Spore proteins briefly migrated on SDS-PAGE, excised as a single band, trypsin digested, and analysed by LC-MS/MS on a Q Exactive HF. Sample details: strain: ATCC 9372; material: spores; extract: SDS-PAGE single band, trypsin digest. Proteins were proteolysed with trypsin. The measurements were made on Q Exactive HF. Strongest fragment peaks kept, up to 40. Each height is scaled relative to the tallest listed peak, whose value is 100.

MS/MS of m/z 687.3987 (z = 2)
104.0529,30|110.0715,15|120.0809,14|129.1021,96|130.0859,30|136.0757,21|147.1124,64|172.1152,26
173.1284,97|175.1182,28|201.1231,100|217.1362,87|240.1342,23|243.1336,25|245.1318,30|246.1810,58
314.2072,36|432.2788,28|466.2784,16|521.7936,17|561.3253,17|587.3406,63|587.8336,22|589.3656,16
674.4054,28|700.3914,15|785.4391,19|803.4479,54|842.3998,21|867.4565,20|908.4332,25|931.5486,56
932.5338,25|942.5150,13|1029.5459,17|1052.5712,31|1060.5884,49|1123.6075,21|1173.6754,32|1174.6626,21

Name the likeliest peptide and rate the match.
SLLEKEIESVVK
Probability: 99%

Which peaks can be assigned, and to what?
147.1124 is y1, 246.1810 is y2, 432.2788 is y4, 561.3253 is y5, 674.4054 is y6, 803.4479 is y7, 931.5486 is y8, 466.2784 is y8 2+, 1060.5884 is y9, 1173.6754 is y10, 587.3406 is y10 2+, 201.1231 is b2, 314.2072 is b3, 700.3914 is b6, 942.5150 is b8, 1029.5459 is b9, 129.1021 is y1-H2O, 130.0859 is y1-NH3, 785.4391 is y7-H2O, 521.7936 is y9-H2O 2+, 173.1284 is a2, 243.1336 is int LE
Further peaks fit a co-eluting peptide: MLMGAGDEMAGKYDLTSLR, 3+, precursor 686.99. Ions: 175.1182 is y1, 245.1318 is b2, 589.3656 is y5, 867.4565 is y7, 1052.5712 is y9, 1123.6075 is y10